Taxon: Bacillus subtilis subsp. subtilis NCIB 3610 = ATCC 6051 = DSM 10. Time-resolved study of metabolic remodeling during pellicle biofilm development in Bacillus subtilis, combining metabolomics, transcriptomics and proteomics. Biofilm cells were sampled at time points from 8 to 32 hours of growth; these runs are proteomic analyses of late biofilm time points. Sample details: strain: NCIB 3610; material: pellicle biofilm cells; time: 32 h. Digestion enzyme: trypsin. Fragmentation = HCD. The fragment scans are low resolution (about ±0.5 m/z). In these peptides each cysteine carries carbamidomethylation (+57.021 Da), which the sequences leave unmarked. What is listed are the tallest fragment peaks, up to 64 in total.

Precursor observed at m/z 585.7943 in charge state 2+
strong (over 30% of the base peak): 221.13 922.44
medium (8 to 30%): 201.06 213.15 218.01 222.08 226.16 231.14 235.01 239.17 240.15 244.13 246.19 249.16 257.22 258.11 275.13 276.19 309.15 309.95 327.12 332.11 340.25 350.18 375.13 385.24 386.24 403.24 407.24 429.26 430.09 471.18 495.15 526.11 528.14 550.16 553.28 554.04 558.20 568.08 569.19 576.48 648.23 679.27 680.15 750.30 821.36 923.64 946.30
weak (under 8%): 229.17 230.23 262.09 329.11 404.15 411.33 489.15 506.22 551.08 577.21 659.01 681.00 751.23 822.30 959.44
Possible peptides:
1. TFTAAEFQQK | high, 99%
Mods: none | Chemical formula: C53H79N13O17 | Monoisotopic mass: 1169.5717 Da | Mass error: +2.0 ppm | Share of listed intensity explained: 42% | Bonds covered: 6 of 9 | Taxon: Bacillus subtilis | Order not shown by the fragments: T1-F2, F7-Q8, Q9-K10
Ion assignments: 221.13 a_2; 922.44 y_8; 750.30 y_6; 249.16 b_2; 550.16 y_4; 258.11 y_2-NH3; 821.36 y_7; 679.27 y_5; 403.24 y_3 or b_4-H2O; 332.11 b_3-H2O; 231.14 b_2-H2O; 340.25 y_5^2; 275.13 y_2; 350.18 b_3; 551.08 y_4 13C; 822.30 y_7 13C; 751.23 y_6 13C; 411.33 y_7^2